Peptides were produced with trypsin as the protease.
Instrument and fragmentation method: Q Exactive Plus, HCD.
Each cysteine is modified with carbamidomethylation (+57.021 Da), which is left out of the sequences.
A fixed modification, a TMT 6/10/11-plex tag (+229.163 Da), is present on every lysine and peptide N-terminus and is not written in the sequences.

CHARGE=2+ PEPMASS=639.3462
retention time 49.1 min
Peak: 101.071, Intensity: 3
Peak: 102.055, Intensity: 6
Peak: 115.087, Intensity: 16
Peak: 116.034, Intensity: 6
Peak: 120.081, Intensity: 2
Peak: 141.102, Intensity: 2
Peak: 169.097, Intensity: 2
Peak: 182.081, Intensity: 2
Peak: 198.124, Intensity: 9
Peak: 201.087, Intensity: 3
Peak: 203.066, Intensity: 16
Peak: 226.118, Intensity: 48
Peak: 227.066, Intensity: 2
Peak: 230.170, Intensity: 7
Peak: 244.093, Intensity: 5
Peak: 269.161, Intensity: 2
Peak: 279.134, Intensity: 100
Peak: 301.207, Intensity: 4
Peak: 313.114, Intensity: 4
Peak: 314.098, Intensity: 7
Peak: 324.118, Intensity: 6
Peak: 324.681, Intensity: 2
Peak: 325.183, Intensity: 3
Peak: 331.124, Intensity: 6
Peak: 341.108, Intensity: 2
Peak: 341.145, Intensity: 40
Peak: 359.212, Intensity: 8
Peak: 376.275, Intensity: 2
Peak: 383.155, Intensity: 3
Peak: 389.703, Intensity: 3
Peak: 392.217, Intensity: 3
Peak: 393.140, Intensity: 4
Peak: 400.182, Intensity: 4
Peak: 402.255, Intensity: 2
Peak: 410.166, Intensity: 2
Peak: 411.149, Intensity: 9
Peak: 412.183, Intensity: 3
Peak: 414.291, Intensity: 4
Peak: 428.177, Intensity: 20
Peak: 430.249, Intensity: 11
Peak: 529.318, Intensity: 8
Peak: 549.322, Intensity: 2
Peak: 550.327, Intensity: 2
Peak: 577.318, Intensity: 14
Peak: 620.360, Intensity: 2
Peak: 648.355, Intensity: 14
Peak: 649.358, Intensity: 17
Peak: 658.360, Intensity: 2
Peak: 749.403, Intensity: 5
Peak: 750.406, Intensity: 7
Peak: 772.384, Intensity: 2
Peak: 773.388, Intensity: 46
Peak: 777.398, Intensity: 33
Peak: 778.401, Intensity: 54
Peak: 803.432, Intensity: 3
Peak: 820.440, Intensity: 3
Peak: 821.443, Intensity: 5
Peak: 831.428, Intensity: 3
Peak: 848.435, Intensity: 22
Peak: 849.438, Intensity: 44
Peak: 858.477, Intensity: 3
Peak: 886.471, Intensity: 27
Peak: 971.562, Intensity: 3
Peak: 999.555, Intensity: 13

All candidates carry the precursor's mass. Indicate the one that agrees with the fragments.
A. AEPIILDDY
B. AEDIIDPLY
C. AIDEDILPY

C, peptide AIDEDILPY. The number of matched b and y ions is 4 for A, 7 for B and 10 for C.

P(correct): 0.99
Assignments:
imm E: 102.055
y1: 182.081
intact tag: 230.170
y2: 279.134
b1: 301.207
y3: 392.217
b2: 414.291
b3: 529.318
b4: 658.360
b5: 773.388
a6: 858.477
b6: 886.471
a7: 971.562
b7: 999.555